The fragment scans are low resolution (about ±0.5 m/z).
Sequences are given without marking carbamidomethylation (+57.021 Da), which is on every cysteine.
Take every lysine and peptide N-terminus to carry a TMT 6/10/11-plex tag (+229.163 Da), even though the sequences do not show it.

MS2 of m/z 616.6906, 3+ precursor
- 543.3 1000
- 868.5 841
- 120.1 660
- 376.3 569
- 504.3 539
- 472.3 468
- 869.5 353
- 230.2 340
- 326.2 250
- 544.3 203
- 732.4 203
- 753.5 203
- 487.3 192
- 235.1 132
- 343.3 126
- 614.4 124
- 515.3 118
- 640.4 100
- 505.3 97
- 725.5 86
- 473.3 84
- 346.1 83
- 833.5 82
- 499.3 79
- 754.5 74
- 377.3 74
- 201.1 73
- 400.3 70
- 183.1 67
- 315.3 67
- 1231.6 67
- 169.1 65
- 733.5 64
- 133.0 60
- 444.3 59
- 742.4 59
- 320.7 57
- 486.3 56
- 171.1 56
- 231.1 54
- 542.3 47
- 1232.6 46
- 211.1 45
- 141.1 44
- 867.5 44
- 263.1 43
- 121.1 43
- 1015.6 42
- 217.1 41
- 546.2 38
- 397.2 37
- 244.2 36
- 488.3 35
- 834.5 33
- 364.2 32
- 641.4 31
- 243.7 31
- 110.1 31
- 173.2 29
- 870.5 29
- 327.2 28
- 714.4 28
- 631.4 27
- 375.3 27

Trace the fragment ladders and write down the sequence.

At charge 3+, a precursor m/z of 616.6906 gives a neutral mass of 1847.050 Da.

The y series goes from the C-terminus, and its starting value is water plus a proton (19.018):
y1 376.3: +357.3 = K(+229.16)
y ion 543.3: +167.0 = a gap (residues unknown)
y ion 640.4: +97.1 = P
y ion 753.5: +113.1 = L/I
y ion 868.5: +115.0 = D
y ion 1015.6: +147.1 = F
Delta (MH+ - last y): 832.5 = a gap (residues unknown)

Result: [832.5]FDLP[167.0]K, incomplete where a mass is shown. Each L may be isoleucine.

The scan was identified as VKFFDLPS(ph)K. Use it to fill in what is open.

(tmt)-VK(tmt)F accounts for the 832.5 gap (calc. 832.558).
S(ph) accounts for the 167.0 gap (calc. 166.998).
The peptide's calculated mass is 1847.057 Da.

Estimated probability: 0.90
Identified fragments: imm F 120.1, y3²⁺ 320.7, y1 376.3, y6-H2O²⁺ 499.3, y3-H3PO4 542.3, y2 543.3, y2 isotope 544.3, y3 640.4, y3 isotope 641.4, y4 753.5, y4 isotope 754.5, b3 833.5, b3 isotope 834.5, y5 868.5, y5 isotope 869.5, y6 1015.6